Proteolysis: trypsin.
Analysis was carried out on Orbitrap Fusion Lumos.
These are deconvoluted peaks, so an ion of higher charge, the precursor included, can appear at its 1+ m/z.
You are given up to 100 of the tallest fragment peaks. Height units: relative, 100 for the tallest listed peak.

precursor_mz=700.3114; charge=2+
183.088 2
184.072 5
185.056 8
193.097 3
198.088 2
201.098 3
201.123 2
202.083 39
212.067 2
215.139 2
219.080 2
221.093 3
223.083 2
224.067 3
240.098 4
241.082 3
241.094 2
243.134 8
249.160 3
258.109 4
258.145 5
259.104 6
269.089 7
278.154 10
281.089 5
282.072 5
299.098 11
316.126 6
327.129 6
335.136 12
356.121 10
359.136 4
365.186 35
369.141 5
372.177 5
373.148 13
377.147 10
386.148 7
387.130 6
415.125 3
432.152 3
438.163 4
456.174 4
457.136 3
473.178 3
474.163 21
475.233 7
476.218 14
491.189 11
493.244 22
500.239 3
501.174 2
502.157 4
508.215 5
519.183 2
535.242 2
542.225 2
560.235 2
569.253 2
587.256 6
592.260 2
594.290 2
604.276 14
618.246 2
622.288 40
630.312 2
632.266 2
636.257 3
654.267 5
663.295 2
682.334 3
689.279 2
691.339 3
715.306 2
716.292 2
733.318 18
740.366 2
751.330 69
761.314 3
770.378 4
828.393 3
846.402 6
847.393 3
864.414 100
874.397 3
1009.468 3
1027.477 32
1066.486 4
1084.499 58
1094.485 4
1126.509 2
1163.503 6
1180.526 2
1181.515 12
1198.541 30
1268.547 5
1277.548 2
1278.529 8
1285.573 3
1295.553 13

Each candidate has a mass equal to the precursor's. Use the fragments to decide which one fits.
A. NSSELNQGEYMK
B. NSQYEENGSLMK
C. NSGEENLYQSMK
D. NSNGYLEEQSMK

Candidate D: NSNGYLEEQSMK. Ion types: b and y; matched: 4 for A, 4 for B, 7 for C and 13 for D.

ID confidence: very strong
Identified fragments: b2-18 at 184.072; b2-17 at 185.056; int GY-28 at 193.097; b2 at 202.083; int LE-28 at 215.139; int SM at 219.080; int GY at 221.093; int EQ-18 at 240.098; int SNG-18 at 241.094; int LE at 243.134; int EQ at 258.109; int SNG at 259.104; y2 at 278.154; b3-17 at 299.098; b3 at 316.126; int NGY at 335.136; b4-17 at 356.121; y3 at 365.186; int LEE at 372.177; b4 at 373.148; y4-18 at 475.233; y4-17 at 476.218; y4 at 493.244; int LEEQ at 500.239; b5-17 at 519.183; int YLEE at 535.242; y5-18 at 604.276; y5 at 622.288; b6-17 at 632.266; y6-18 at 733.318; y6 at 751.330; b7-17 at 761.314; y7-18 at 846.402; y7-17 at 847.393; y7 at 864.414; y8-18 at 1009.468; y8 at 1027.477; y9-18 at 1066.486; y9 at 1084.499; y10-18 at 1180.526; y10-17 at 1181.515; y10 at 1198.541; y11-17 at 1268.547; y11 at 1285.573